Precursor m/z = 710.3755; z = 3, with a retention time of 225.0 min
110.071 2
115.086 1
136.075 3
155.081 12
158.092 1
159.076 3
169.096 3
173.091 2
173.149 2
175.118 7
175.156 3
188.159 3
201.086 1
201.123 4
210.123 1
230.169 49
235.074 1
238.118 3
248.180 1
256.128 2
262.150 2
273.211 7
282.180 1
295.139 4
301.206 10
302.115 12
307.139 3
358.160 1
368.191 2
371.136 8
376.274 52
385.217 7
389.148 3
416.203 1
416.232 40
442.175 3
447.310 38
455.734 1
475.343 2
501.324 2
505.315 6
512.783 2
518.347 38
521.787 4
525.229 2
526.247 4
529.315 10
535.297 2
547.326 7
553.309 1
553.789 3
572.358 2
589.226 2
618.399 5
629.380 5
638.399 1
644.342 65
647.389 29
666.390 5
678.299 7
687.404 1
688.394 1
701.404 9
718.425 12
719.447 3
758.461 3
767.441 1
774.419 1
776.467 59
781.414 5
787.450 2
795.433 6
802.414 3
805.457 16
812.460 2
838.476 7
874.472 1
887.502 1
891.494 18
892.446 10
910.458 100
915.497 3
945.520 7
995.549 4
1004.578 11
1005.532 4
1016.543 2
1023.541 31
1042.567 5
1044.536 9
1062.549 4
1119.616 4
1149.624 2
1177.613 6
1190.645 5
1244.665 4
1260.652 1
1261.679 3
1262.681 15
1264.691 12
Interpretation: EVRPALEDLPGM[Oxidation]SAEAAK[TMT6plex] (prob. 70%); EVRPALEDLP[Oxidation]GMSAEAAK[TMT6plex] (prob. 25%)
These differ only in where the modification sits.
Protein match: Flagellar associated protein (CHLRE_14g614850v5, A0A2K3CXH6)
Organism: Chlamydomonas reinhardtii
Measured neutral mass: 2128.105 Da
Peak labels (best match):
376.274,y1
447.310,y2
518.347,y3
647.389,y4
718.425,y5
805.457,y6
553.789,y9++
385.217,b3
553.309,b5
666.390,b6
795.433,b7
910.458,b8
455.734,b8++
1023.541,b9
1177.613,b11
501.324,y3-NH3
629.380,y4-H2O
701.404,y5-NH3
787.450,y6-H2O
945.520,y8-CH4SO
1042.567,y9-CH4SO
521.787,y9-CH4SO++
368.191,b3-NH3
535.297,b5-H2O
892.446,b8-H2O
1005.532,b9-H2O
1260.652,b12-CH4SO
201.123,a2
638.399,a6
767.441,a7
995.549,a9
1149.624,a11
155.081,internal-PG
159.076,internal-SA
169.096,internal-PA
173.091,internal-AE-CO
201.086,internal-AE
235.074,internal-M[Oxidation]S
282.180,internal-PAL
302.115,internal-PGM[Oxidation]
358.160,internal-LED
389.148,internal-PGM[Oxidation]S
526.247,internal-PALED
589.226,internal-PGM[Oxidation]SAE
230.169,cleaved tag

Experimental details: The sample analysed here came from Chlamydomonas reinhardtii. Sample conditions: method: TMT 6-plex, Q Exactive Plus. Proteolysis: trypsin. For these spectra the fragmentation method was HCD.